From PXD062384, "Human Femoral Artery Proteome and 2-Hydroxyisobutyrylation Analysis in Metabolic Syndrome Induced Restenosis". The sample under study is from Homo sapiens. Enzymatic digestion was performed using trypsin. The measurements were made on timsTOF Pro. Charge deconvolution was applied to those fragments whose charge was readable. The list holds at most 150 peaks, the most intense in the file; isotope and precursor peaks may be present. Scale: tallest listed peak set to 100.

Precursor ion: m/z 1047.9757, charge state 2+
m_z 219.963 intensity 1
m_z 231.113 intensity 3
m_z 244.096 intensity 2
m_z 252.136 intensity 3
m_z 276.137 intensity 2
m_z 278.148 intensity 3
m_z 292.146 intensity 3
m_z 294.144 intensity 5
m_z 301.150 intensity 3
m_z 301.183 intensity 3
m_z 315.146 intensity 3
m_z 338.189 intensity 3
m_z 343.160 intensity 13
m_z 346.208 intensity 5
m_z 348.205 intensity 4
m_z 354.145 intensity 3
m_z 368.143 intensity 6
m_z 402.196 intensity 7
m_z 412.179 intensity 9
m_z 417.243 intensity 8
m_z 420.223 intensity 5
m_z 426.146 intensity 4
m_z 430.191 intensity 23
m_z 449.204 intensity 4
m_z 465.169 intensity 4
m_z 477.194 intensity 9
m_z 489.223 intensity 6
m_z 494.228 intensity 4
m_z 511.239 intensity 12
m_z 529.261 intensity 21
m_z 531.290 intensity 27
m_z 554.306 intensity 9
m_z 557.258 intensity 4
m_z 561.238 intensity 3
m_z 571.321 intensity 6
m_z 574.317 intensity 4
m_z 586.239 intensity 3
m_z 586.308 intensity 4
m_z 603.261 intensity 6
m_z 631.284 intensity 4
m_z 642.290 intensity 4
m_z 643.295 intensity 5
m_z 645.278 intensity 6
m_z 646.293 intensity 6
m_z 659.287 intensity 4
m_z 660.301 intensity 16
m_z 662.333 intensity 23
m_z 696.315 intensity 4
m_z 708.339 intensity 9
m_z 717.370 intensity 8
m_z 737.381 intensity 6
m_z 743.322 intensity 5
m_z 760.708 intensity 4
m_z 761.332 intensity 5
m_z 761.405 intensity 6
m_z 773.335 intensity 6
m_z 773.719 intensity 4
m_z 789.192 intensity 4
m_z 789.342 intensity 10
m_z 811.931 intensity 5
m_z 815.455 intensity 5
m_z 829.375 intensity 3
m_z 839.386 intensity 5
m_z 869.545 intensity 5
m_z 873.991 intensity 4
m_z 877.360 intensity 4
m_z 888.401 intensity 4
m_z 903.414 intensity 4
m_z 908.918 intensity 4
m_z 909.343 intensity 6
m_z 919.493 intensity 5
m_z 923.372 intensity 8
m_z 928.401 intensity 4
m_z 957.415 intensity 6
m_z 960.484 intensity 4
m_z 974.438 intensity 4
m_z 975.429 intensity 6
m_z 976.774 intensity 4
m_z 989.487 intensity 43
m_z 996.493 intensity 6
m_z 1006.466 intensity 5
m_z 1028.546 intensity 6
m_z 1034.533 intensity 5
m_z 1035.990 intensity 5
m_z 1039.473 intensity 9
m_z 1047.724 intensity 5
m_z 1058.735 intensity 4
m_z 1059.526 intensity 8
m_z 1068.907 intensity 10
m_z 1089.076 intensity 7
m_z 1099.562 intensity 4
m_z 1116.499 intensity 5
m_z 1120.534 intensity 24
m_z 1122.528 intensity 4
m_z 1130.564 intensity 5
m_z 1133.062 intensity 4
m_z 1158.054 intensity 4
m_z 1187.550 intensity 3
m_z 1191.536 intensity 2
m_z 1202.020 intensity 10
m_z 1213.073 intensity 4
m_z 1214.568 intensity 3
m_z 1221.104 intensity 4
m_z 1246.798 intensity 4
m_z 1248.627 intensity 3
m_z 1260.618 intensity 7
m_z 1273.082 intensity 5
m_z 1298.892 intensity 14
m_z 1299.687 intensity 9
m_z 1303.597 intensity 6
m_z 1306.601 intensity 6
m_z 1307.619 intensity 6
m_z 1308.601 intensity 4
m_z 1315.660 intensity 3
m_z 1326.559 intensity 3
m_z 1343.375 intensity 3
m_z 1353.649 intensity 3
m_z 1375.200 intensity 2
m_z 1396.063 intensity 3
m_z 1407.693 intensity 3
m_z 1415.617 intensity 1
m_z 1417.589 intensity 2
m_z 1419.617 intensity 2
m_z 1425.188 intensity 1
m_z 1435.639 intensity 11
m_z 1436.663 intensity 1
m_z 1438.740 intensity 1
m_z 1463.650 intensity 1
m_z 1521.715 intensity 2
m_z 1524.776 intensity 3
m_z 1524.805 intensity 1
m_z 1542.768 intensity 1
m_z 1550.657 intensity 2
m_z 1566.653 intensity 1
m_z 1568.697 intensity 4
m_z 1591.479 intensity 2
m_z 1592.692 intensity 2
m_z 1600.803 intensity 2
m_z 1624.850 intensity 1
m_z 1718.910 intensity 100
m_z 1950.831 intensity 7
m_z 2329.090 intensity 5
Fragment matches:
  346.208 y(3) +QAK
  417.243 y(4) +A
  531.290 y(5) +N
  662.333 y(6) +M
  761.405 y(7) +V
  989.487 y(9) +NN
  1120.534 y(10) +M
  1306.601 y(11) +W
  1435.639 y(12) +E
  301.150 b(3) +SVN
  430.191 b(4) +E
  529.261 b(5) +V
  660.301 b(6) +M
  789.342 b(7) +E
  975.429 b(8) +W
  412.179 b(4)-H2O
  642.290 b(6)-H2O
  957.415 b(8)-H2O
  1415.617 b(12)-H2O
  402.196 a(4)
  1039.473 parent-NH3++
  343.160 int VNE
Call: SVNEVMEWMNNVMNAQAK (confidence 99%)
Mods: none
Calculated monoisotopic mass: 2093.9333 Da
Intensity explained: 31%
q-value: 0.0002
Measured neutral mass: 2093.937 Da
Stretches of unproven order: S1-N3, Q16-K18